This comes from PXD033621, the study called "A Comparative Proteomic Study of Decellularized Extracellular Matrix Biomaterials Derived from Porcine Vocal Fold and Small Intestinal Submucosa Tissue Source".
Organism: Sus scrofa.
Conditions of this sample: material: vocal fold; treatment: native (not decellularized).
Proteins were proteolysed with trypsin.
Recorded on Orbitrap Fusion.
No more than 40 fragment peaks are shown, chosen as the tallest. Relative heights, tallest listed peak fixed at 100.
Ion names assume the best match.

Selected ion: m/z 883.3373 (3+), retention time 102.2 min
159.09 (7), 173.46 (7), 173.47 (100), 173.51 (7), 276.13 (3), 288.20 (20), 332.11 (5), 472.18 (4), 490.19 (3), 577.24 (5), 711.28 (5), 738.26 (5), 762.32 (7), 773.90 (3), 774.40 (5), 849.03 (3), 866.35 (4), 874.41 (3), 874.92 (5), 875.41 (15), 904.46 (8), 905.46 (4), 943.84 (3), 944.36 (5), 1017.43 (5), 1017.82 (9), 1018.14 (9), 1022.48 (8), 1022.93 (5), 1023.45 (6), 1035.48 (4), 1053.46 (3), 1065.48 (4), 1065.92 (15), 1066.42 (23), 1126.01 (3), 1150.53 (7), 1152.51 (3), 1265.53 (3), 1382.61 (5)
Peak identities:
imm W 159.09
b3 332.11
y5 577.24
y6 738.26
b6 762.32
y7 866.35
y15 2+ 943.84
y17 2+ 1065.92
y17 2+ isotope 1066.42
Best hit: ESDWPFC(+58.01)SDEDWNIKC(+58.01)PSGC(+58.01)R (prob. 0.90)
Mods: carboxymethylation on C7, carboxymethylation on C16 and carboxymethylation on C20; Elemental formula: C111H154N28O42S3; Error: -1.4 ppm; Matched intensity: 21%; Bonds covered: 6 of 20